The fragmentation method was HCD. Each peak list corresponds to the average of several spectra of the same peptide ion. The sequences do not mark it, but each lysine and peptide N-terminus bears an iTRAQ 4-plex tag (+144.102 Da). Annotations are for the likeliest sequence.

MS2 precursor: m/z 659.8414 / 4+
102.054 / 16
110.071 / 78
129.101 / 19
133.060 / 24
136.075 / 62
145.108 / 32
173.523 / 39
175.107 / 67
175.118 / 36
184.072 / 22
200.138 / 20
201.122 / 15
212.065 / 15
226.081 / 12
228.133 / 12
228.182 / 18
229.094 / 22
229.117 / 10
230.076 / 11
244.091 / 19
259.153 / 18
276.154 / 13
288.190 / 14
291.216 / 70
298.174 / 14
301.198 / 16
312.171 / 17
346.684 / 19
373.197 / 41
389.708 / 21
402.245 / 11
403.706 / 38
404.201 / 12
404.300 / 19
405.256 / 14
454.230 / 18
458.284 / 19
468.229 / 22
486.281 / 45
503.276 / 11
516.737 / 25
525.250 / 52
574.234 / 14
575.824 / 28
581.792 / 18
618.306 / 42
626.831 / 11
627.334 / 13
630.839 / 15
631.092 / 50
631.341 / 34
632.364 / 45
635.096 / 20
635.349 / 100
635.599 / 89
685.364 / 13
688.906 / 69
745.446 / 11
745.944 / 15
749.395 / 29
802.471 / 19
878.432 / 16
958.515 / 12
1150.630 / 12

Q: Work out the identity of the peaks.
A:
| m/z | ion |
|---|---|
| 102.054 | Imm-E |
| 110.071 | Imm-H |
| 136.075 | Imm-Y |
| 145.108 | cleaved tag |
| 175.118 | y1 |
| 200.138 | int NI-CO |
| 201.122 | int SL |
| 226.081 | int NE-H2O |
| 228.133 | int NI |
| 244.091 | int NE |
| 259.153 | b1 |
| 312.171 | b4++ |
| 346.684 | b5-H3PO4++ |
| 373.197 | b2 |
| 402.245 | int KE |
| 403.706 | b6-H3PO4++ |
| 404.201 | b6-H3PO4++ iso1 |
| 458.284 | a3 |
| 468.229 | b7-H3PO4++ |
| 486.281 | b3 |
| 525.250 | b8-H3PO4++ |
| 574.234 | b8++ |
| 575.824 | y8++ |
| 581.792 | b9-H3PO4++ |
| 632.364 | y9++ |
| 635.349 | y5 |
| 688.906 | y10++ |
| 745.446 | y11++ |
| 745.944 | y11++ iso1 |
| 749.395 | y6 |
| 802.471 | y12++ |
| 878.432 | y7 |
| 958.515 | y15-H3PO4++ |
| 1150.630 | y8 |

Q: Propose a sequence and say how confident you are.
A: NNIHS(+79.97)NENIIIKENPYSLR (99%)

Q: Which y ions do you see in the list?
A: y1, y5, y6, y7, y8, y9, y10, y11 and y12.

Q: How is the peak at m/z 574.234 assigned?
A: m/z 574.234 is due to b8++, that is, the first 8 residues (NNIHSNEN), charge 2+.

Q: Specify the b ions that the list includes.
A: b1, b2, b3, b4 and b8.